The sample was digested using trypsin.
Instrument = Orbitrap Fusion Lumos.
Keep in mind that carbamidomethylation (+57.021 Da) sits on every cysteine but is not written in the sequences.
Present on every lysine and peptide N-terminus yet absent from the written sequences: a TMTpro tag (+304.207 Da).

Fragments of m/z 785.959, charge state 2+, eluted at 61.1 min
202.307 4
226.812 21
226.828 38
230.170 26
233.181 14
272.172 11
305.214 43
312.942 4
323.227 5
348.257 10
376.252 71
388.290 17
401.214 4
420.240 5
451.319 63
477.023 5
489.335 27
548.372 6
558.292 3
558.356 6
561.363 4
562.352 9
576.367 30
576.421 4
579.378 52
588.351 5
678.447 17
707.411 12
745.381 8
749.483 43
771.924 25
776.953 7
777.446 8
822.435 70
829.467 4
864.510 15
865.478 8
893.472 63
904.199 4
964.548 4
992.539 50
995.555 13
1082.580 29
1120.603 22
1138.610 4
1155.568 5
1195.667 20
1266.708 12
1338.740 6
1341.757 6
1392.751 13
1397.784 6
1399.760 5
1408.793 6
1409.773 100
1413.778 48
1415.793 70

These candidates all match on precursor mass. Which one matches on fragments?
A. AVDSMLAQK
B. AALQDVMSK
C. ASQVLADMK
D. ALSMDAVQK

ALSMDAVQK, listed as D. Number of matched b and y ions: 6 for A, 4 for B, 4 for C and 16 for D.

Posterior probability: 0.99
Identified fragments: whole tag at 305.214; a(1) at 348.257; b(1) at 376.252; y(1) at 451.319; b(2) at 489.335; a(3) at 548.372; b(3)-H2O at 558.356; y(2)-NH3 at 562.352; b(3) at 576.367; y(2) at 579.378; y(3) at 678.447; b(4) at 707.411; y(4) at 749.483; prec-H2O²⁺ at 776.953; prec-NH3²⁺ at 777.446; b(5) at 822.435; y(5) at 864.510; a(6) at 865.478; b(6) at 893.472; a(7) at 964.548; b(7) at 992.539; y(6) at 995.555; y(7) at 1082.580; b(8) at 1120.603; y(8) at 1195.667